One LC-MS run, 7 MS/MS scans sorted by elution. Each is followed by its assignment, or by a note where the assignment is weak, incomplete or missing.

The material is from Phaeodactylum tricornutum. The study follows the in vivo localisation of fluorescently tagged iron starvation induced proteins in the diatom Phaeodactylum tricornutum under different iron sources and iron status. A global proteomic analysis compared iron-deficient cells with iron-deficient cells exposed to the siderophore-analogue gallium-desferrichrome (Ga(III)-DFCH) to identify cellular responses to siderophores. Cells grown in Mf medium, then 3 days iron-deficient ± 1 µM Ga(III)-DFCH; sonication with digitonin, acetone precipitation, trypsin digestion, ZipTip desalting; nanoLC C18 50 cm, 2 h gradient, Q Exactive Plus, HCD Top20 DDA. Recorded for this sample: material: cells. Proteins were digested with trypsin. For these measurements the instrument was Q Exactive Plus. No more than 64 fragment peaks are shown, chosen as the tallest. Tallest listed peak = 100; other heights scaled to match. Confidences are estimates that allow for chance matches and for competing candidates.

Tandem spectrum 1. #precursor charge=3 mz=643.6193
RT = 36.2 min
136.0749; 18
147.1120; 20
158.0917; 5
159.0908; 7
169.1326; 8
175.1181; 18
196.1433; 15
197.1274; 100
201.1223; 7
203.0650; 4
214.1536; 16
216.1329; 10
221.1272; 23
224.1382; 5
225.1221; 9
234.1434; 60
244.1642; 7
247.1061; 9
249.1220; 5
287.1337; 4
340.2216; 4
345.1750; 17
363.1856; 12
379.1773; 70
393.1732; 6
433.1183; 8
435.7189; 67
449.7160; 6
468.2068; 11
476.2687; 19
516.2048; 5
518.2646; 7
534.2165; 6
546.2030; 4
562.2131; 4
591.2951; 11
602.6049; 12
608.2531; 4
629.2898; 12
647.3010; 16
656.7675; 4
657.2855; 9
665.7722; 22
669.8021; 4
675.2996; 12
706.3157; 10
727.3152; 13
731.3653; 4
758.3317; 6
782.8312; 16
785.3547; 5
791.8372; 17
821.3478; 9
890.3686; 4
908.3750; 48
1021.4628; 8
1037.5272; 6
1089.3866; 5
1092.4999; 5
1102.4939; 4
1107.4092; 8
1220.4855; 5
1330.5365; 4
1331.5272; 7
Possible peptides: {"QIEDYM[Carbamidomethyl]ALSDDDLESK": "60%"}
Precursor neutral mass: 1927.836 Da
Annotated peaks:
136.0749: immonium Y
147.1120: y1
214.1536: a2
216.1329: y2-18
224.1382: b2-18
225.1221: b2-17
234.1434: y2
345.1750: y3-18
363.1856: y3
433.1183: internal SDDD
468.2068: b4-18
476.2687: y4
591.2951: y5
706.3157: y6
821.3478: y7
890.3686: b7-18
908.3750: b7
1021.4628: b8
1092.4999: y10

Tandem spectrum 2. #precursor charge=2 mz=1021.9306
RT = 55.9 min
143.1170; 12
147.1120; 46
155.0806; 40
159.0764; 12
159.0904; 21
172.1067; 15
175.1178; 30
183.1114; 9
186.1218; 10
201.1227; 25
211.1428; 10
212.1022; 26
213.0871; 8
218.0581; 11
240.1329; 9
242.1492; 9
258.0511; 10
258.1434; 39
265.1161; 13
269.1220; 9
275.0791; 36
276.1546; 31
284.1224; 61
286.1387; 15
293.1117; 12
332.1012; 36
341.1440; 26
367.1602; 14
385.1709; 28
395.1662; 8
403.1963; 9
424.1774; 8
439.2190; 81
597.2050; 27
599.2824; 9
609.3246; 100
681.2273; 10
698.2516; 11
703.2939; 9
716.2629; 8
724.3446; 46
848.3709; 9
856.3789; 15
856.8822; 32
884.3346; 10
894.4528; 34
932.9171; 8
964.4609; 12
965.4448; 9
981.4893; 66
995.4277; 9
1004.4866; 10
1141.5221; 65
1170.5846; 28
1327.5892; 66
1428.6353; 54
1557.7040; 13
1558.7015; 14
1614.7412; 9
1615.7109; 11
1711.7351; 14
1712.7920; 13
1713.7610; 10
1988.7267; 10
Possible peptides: {"C[Carbamidomethyl]GGGPGETWC[Carbamidomethyl]SGLDGLYEK": "99%"}
Monoisotopic mass: 2041.8510 Da
Backbone bonds with an ion: 14 of 18
From protein: Fructose-bisphosphate aldolase (PTTT1_LOCUS32961, A0A8J9TRB0)
Precursor neutral mass: 2041.847 Da
Order taken from the database: C1-G2, P5-G6, G12-L13, G15-L16
Annotated peaks:
147.1120: y1
155.0806: internal GP
159.0904: immonium W
212.1022: internal GGP
218.0581: b2
258.1434: y2-18
265.1161: internal YE-28
269.1220: internal GGGP
275.0791: b3
276.1546: y2
284.1224: internal PGE
286.1387: internal GLD
293.1117: internal YE
332.1012: b4
341.1440: internal GPGE
385.1709: internal PGET
439.2190: y3
597.2050: b7-18
609.3246: y5
698.2516: b8-18
716.2629: b8
724.3446: y6
856.3789: y15^2
884.3346: b9-18
894.4528: y8
932.9171: y18-18^2
964.4609: y9-17
981.4893: y9
1141.5221: y10
1327.5892: y11
1428.6353: y12
1557.7040: y13
1558.7015: y13 13C
1711.7351: y15

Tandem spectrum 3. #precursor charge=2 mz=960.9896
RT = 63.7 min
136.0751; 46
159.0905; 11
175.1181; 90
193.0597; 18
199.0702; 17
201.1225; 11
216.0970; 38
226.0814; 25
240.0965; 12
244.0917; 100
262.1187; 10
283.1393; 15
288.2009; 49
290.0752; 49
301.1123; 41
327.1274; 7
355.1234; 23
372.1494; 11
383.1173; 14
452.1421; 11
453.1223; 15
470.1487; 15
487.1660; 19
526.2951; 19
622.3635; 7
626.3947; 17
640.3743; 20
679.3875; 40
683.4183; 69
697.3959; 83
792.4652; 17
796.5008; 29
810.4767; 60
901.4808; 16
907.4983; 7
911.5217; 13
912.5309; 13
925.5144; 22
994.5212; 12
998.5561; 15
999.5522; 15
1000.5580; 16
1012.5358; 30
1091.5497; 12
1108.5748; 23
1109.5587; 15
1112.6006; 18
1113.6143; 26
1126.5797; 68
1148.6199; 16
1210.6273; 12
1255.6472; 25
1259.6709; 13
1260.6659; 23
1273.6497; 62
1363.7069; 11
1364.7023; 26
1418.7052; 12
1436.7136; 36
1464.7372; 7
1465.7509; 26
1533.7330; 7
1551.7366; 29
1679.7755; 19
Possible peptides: {"ISQQTSEFVQ[Deamidated]EAANVLR": "25%", "ISQQTSEFVQEAAN[Deamidated]VLR": "20%"}
These differ only in where the modification sits.
Precursor neutral mass: 1919.965 Da
Annotated peaks (top candidate):
175.1181: y1
201.1225: b2
288.2009: y2
901.4808: y8
1000.5580: y9
1363.7069: y12
1464.7372: y13

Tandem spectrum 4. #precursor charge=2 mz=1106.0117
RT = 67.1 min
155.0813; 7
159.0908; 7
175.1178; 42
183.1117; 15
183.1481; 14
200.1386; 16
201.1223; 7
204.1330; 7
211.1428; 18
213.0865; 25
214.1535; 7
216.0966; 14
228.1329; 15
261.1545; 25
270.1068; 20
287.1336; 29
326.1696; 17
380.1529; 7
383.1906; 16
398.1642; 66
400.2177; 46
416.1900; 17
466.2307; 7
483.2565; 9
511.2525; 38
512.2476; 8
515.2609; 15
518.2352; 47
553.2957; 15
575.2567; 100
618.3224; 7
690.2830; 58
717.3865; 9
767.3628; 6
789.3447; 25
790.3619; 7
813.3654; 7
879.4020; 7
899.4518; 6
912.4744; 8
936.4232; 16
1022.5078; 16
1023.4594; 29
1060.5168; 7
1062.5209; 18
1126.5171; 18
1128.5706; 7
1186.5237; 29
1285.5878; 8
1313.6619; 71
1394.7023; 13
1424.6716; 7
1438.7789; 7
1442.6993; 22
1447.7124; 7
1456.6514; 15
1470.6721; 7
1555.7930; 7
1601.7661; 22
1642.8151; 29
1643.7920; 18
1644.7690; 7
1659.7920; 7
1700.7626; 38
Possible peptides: none found
Precursor neutral mass: 2210.009 Da

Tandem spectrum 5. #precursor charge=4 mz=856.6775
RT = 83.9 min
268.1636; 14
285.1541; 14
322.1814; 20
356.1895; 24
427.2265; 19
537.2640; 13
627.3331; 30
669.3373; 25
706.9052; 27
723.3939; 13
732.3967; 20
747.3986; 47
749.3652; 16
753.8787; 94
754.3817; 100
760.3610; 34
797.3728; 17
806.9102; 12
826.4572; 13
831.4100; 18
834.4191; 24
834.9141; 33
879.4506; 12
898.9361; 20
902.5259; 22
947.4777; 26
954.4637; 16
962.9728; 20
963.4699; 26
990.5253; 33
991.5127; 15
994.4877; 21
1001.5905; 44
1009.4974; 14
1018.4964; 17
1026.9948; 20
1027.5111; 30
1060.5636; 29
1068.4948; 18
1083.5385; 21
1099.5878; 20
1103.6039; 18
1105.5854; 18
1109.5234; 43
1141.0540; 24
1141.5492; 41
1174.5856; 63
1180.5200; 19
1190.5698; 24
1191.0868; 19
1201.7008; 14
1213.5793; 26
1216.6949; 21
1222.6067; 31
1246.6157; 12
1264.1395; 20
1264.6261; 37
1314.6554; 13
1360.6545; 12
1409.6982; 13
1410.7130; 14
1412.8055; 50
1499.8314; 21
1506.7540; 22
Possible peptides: {"NTAVDPQAVFVDIQQEGLEDYREQLLEFR with an M+1 precursor": "90%"}
Monoisotopic mass: 3421.6790 Da
Backbone bonds with an ion: 11 of 28
From protein: Phytanoyl-CoA dioxygenase (PTTT1_LOCUS26214, A0A8J9X7G7)
Precursor neutral mass: 3422.681 Da (M+1 peak)
Order taken from the database: N1-A8, V9-F10, G17-L18, E19-D20, Y21-E27, F28-R29
Annotated peaks:
322.1814: y2
627.3331: y9^2
749.3652: y11^2
797.3728: b8
834.4191: y13^2
834.9141: y13^2 13C
898.9361: y14^2
954.4637: y15-17^2
962.9728: y15^2
963.4699: y15^2 13C
1018.4964: y16-17^2
1026.9948: y16^2
1083.5385: y17^2
1141.0540: y18^2
1141.5492: y18^2 13C
1190.5698: y19^2

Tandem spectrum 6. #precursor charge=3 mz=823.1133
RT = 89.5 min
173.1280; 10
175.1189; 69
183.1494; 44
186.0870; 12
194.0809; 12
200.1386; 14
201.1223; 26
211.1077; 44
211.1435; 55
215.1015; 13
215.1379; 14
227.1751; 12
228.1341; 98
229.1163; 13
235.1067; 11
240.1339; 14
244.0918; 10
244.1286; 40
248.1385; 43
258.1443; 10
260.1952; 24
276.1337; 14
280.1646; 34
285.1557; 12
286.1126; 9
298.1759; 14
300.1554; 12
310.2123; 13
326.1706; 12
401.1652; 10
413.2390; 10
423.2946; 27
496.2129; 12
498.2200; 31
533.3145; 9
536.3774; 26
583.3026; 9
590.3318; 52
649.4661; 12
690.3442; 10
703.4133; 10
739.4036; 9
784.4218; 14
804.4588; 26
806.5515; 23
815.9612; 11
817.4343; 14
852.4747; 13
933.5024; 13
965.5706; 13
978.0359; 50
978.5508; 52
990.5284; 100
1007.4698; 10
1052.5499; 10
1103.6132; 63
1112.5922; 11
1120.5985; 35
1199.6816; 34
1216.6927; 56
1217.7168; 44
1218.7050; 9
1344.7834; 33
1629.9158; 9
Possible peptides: {"VQGNNPLDD[Carbamidomethyl]LKLLGETIGC[Carbamidomethyl]LIK": "50%", "VQGNNPLD[Carbamidomethyl]DLKLLGETIGC[Carbamidomethyl]LIK": "20%"}
These differ only in where the modification sits.
Precursor neutral mass: 2466.318 Da
Annotated peaks (top candidate):
183.1494: internal PL-28
186.0870: internal QG
200.1386: a2
201.1223: internal LD-28
211.1077: b2-17
211.1435: internal PL
215.1379: internal TI
227.1751: internal LL
228.1341: b2
229.1163: internal LD
260.1952: y2
285.1557: b3
286.1126: internal GNN
300.1554: internal LGE
326.1706: internal PLD
401.1652: internal LDD[Carbamidomethyl]
413.2390: internal LLGE
496.2129: b5-17
498.2200: internal PLDD[Carbamidomethyl]
533.3145: y4
590.3318: y5
703.4133: y6
739.4036: b13^2
804.4588: y7
817.4343: parent-17^3
933.5024: y8
978.0359: y17^2
990.5284: y9
1103.6132: y10
1120.5985: y20^2
1199.6816: y11-17
1216.6927: y11
1344.7834: y12
1629.9158: y14

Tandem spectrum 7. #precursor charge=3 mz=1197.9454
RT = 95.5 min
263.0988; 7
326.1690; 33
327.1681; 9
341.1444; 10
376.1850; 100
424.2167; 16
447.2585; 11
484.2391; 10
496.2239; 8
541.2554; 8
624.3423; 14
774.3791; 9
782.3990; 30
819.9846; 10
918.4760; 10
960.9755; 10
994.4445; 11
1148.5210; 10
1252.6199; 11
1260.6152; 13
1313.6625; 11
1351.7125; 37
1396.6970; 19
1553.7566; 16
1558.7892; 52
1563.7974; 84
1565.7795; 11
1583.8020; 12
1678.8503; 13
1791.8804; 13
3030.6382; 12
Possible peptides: {"LDFVPEVSALEQETIQIDPDTRDLLESLGYGK with an M+1 precursor": "90%"}
Monoisotopic mass: 3589.8039 Da
Backbone bonds with an ion: 9 of 31
From protein: 40S ribosomal protein S17 (PTTT1_LOCUS51607, A0A8J9X8E5)
Precursor neutral mass: 3590.814 Da (M+1 peak)
Order taken from the database: L1-F3, P5-L10, E11-Q16, P19-D20, T21-E26, S27-L28, G29-K32
Annotated peaks:
263.0988: internal DF
326.1690: internal VPE
376.1850: b3
424.2167: y4
484.2391: internal PEVSA
624.3423: y6
782.3990: y14^2
1260.6152: y22^2
1351.7125: y12
1558.7892: y28^2
1563.7974: y14
1678.8503: y15
1791.8804: y16